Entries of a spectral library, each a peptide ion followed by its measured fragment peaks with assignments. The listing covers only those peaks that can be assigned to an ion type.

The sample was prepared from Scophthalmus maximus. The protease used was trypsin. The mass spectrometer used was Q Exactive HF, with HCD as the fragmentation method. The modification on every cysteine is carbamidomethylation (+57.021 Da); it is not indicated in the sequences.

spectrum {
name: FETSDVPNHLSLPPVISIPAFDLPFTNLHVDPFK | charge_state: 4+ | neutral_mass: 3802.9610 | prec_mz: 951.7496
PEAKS
(120.081,35) [immonium F] / (129.102,9) [y1-18] / (141.102,9) [int PA-28] / (147.113,10) [y1] / (169.097,16) [int PA] /
(201.123,7) [int LS] / (249.124,19) [a2] / (277.118,19) [b2] / (294.181,24) [y2] / (316.165,8) [int PAF] /
(391.234,45) [y3] / (407.266,17) [int LPPV] / (431.192,47) [int PAFD] / (494.298,9) [int PPVIS] / (506.260,13) [y4] /
(544.277,31) [int PAFDL] / (607.381,14) [int PPVISI] / (619.991,19) [y16^3] / (657.845,32) [y11^2] / (662.365,14) [int PNHLSL] /
(710.354,8) [b13-18^2] / (714.388,11) [y12^2] / (719.352,9) [b13^2] / (742.392,12) [y6] / (767.878,7) [b14^2] /
(808.409,10) [b15-18^2] / (817.416,15) [b15^2] / (822.120,24) [y22^3] / (845.438,12) [y14^2] / (908.471,19) [b17-18^2] /
(917.474,7) [b17^2] / (920.471,7) [y16-18^2] / (929.481,100) [y16^2] / (965.505,7) [b18-17^2] / (969.518,7) [y8] /
(986.018,7) [y17^2] / (1070.566,10) [y9] / (1140.530,8) [b10] / (1184.126,8) [y21^2] / (1217.634,9) [y10] /
(1227.571,12) [b11] / (1232.671,10) [y22^2] / (1314.683,100) [y11] / (1322.636,28) [b12-18] / (1340.649,76) [b12] /
(1427.766,14) [y12] / (1542.796,8) [y13] / (1857.962,19) [y16]
}
Posterior probability: 99%

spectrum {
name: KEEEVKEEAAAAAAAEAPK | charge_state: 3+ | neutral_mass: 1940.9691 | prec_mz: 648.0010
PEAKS
(115.087,11) [int AA-28] / (129.102,99) [y1-18] / (143.081,21) [int AA] / (147.113,29) [y1] / (201.087,20) [int EA] /
(240.136,19) [b2-18] / (244.166,63) [y2] / (272.124,11) [int EAA] / (315.201,27) [y3] / (458.222,13) [int KEEA] /
(492.734,12) [b8-17^2] / (501.244,23) [b8^2] / (515.278,29) [y5] / (536.762,20) [b9^2] / (572.283,26) [b10^2] /
(586.317,58) [y6] / (597.286,13) [b5-18] / (599.287,12) [b11-17^2] / (600.297,14) [y13^2] / (607.798,27) [b11^2] /
(615.299,76) [b5] / (642.317,24) [parent-17^3] / (643.317,47) [b12^2] / (657.356,80) [y7] / (669.834,11) [b13-18^2] /
(678.835,23) [b13^2] / (714.367,13) [b14^2] / (728.391,100) [y8] / (741.368,15) [b15-17^2] / (743.381,15) [b6] /
(749.868,12) [b15^2] / (799.429,74) [y9] / (870.473,45) [y10] / (872.446,12) [b7] / (907.448,25) [y18^2] /
(941.500,28) [y11]
}
Posterior probability: 90%

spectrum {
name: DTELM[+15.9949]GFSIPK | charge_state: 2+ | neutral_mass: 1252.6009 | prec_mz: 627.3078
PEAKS
(120.081,13) [immonium F] / (129.102,12) [y1-18] / (130.087,4) [y1-17] / (147.112,13) [y1] / (189.087,24) [a2] /
(199.071,27) [b2-18] / (215.139,5) [int EL-28] / (217.082,18) [b2] / (226.155,12) [y2-18] / (243.135,3) [int EL] /
(244.165,100) [y2] / (261.127,3) [int LM[+15.9949]] / (328.114,35) [b3-18] / (346.125,20) [b3] / (352.130,6) [int M[+15.9949]GF] /
(357.249,5) [y3] / (441.201,3) [b4-18] / (444.283,7) [y4] / (454.747,7) [y8^2] / (459.208,9) [b4] /
(588.235,3) [b5-18] / (591.354,4) [y5] / (606.251,3) [b5] / (618.302,4) [parent-18^2] / (645.261,4) [b6-18] /
(648.372,35) [y6] / (731.409,11) [y7-64] / (795.406,35) [y7] / (844.496,12) [y8-64] / (879.362,3) [b8-18] /
(908.489,21) [y8] / (973.531,6) [y9-64] / (1037.542,16) [y9]
}
Posterior probability: 99%

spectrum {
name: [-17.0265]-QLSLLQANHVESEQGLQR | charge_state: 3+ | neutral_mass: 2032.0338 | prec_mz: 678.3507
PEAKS
(110.071,12) [immonium H] / (173.128,24) [int LS-28] / (175.119,31) [y1] / (201.123,16) [int LS] / (312.155,12) [b3] /
(397.242,28) [a4] / (407.228,25) [b4-18] / (425.238,44) [b4] / (473.285,18) [y4] / (538.324,14) [b5] /
(591.795,19) [y10^2] / (601.344,14) [y5] / (648.821,13) [y11^2] / (675.825,11) [y12-17^2] / (684.336,42) [y12^2] /
(739.361,42) [y13-18^2] / (739.857,83) [y13-17^2] / (748.366,63) [y13^2] / (796.397,15) [y14-17^2] / (804.905,100) [y14^2] /
(817.416,27) [y7] / (946.458,45) [y8] / (1045.525,23) [y9]
}
Posterior probability: 99%

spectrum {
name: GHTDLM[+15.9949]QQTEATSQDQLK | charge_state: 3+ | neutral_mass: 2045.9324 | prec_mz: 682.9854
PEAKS
(110.071,10) [immonium H] / (129.103,17) [y1-18] / (147.113,30) [y1] / (195.088,54) [b2] / (213.087,10) [int TE-18] /
(231.098,15) [int TE] / (257.126,11) [int QQ] / (296.139,13) [b3] / (302.135,9) [int TEA] / (336.146,31) [b6^2] /
(388.257,12) [y3] / (400.175,29) [b7^2] / (411.163,13) [b4] / (464.203,24) [b8^2] / (503.286,21) [y4] /
(505.724,26) [b9-18^2] / (514.727,21) [b9^2] / (524.247,38) [b5] / (570.243,23) [b10-18^2] / (631.342,19) [y5] /
(665.297,25) [b12^2] / (671.286,84) [b6] / (718.370,83) [y6] / (799.339,32) [b7] / (819.424,91) [y7] /
(872.446,14) [y8-18] / (873.437,12) [y8-17] / (890.460,100) [y8] / (927.407,28) [b8] / (1019.506,60) [y9] /
(1102.536,15) [y10-18] / (1120.551,70) [y10] / (1231.580,12) [y11-17]
}
Posterior probability: 99%

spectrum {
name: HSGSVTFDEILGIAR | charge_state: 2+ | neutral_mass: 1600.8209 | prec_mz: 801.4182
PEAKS
(110.071,79) [immonium H] / (120.081,3) [immonium F] / (175.119,9) [y1] / (197.103,5) [a2] / (225.098,58) [b2] /
(246.155,5) [y2] / (264.111,3) [b3-18] / (282.119,4) [b3] / (351.141,5) [b4-18] / (369.150,7) [b4] /
(416.258,6) [y4] / (440.222,5) [a5] / (450.208,12) [b5-18] / (468.220,12) [b5] / (529.347,9) [y5] /
(551.255,5) [b6-18] / (569.265,3) [b6] / (642.430,7) [y6] / (698.320,3) [b7-18] / (771.473,16) [y7] /
(792.412,100) [parent-18^2] / (831.359,7) [b8] / (886.501,12) [y8] / (960.396,2) [b9] / (1033.567,19) [y9] /
(1073.481,4) [b10] / (1134.615,42) [y10] / (1186.554,3) [b11] / (1233.675,11) [y11] / (1320.712,13) [y12] /
(1377.739,59) [y13] / (1427.722,3) [b14] / (1446.749,6) [y14-18] / (1464.768,51) [y14]
}
Posterior probability: 99%